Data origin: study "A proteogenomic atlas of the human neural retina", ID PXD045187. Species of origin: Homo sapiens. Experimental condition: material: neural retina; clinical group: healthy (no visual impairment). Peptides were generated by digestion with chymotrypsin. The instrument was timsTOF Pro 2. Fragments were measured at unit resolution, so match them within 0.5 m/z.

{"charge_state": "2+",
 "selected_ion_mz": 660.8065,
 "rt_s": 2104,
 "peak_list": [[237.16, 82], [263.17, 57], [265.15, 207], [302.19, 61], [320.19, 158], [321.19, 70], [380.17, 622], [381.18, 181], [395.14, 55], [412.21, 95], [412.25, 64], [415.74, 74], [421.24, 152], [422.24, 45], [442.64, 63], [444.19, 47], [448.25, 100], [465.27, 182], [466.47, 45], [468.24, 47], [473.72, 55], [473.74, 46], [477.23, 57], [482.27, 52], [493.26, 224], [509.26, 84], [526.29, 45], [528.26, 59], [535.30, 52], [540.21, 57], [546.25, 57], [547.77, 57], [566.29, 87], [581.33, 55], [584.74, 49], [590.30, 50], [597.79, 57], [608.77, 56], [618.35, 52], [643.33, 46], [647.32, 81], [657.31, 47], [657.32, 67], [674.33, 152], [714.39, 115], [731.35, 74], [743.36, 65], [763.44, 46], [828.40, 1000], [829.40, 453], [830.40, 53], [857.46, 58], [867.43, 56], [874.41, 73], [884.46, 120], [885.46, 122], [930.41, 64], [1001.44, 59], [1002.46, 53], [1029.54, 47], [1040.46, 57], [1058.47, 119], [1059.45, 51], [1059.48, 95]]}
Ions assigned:
y2	263.17
y3	320.19
y5	448.25
y7	674.33
y8	731.35
y9	828.40
b2	265.15
b3	380.17
b4	493.26
b5	590.30
b6	647.32
b9	930.41
b10	1001.44
b11	1058.47
y3-H2O	302.19
b11-H2O	1040.46
a2	237.16
a4	465.27
b3 isotope	381.18
y9 isotope	829.40
b11 isotope	1059.45
Best candidate: TYDLPGPEGAGPF
Confidence: 0.99
Alternative assignments: nothing close
Mods: none
Theoretical neutral mass: 1319.6034 Da
Precursor mass error: -3.7 ppm
Matched intensity: 59%
Bonds covered: 9 of 12
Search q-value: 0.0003
Species: Homo sapiens
Residues whose order the peaks leave open: T1-Y2, P7-E8, P12-F13